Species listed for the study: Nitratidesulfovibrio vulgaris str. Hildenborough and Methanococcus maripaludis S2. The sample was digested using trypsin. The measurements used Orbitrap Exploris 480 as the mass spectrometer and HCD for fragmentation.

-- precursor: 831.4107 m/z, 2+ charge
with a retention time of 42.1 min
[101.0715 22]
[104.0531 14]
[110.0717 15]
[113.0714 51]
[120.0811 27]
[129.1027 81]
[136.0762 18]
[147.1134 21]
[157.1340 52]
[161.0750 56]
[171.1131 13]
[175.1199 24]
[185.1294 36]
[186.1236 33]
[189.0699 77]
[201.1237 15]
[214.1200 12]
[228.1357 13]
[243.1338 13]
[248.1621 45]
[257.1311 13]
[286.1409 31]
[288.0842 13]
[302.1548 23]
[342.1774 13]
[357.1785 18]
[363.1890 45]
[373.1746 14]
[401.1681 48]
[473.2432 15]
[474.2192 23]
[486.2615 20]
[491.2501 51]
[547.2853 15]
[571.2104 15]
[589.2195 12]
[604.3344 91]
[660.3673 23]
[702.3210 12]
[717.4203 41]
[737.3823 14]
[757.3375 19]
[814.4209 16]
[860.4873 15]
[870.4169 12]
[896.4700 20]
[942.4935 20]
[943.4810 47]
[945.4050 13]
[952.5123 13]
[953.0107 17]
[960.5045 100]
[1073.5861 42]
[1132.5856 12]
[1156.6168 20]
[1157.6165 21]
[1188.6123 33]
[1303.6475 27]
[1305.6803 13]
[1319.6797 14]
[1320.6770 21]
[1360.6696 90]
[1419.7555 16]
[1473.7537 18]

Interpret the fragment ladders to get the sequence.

The precursor ion (m/z 831.4107, charge 2+) has a neutral mass of 1660.807 Da.

With water plus a proton (19.018) as the starting point, the y ladder from the C-terminus reads:
y1 147.1134: +128.0956 = K
y2 248.1621: +101.0487 = T
y3 363.1890: +115.0269 = D
y4 491.2501: +128.0611 = Q
y5 604.3344: +113.0843 = L/I
y6 717.4203: +113.0859 = L/I
y8 960.5045: +243.0842 = a gap, perhaps D + Q, or E + N, or G + W
y9 1073.5861: +113.0816 = L/I
y10 1188.6123: +115.0262 = D
y11 1303.6475: +115.0352 = D
y12 1360.6696: +57.0221 = G
y13 1473.7537: +113.0841 = L/I
How far from the last y ion to MH+? 188.06 = a gap, perhaps G + M, or S + T

b series, N-terminal end first, starting from the mass of a proton (1.007):
b2 189.0699: +188.0626 = a gap, perhaps G + M, or S + T
b3 302.1548: +113.0849 = L/I
b ion 702.3210: +400.1662 = a gap that this step does not resolve
b ion 945.4050: +243.0840 = a gap, perhaps D + Q, or E + N, or G + W

Partial sequence: {188.0626}LGDDL{243.0840}LLQDTK. Leu and Ile weigh the same, so both are written L.

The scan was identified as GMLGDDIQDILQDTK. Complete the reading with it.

188.0626 Da is GM, whose residues add up to 188.062.
243.0840 Da is QD, whose residues add up to 243.086.
Total: 1660.798 Da calculated, 1660.807 Da from the precursor.

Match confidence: 0.99
Interpreted peaks:
960.5045 y8
604.3344 y5
1360.6696 y12
129.1027 y1-H2O
189.0699 b2
161.0750 a2
491.2501 y4
401.1681 int(LGDD)
943.4810 y8-NH3
363.1890 y3
248.1621 y2
1073.5861 y9
717.4203 y6
1188.6123 y10
286.1409 int(LGD)
1303.6475 y11
302.1548 b3
474.2192 y4-NH3
101.0715 Imm-Q
147.1134 y1
942.4935 y8-H2O
357.1785 int(DIQ)
1473.7537 y13
473.2432 y4-H2O
104.0531 Imm-M
737.3823 y13++
288.0842 int(GDD)
171.1131 int(LG)
945.4050 b9
702.3210 b7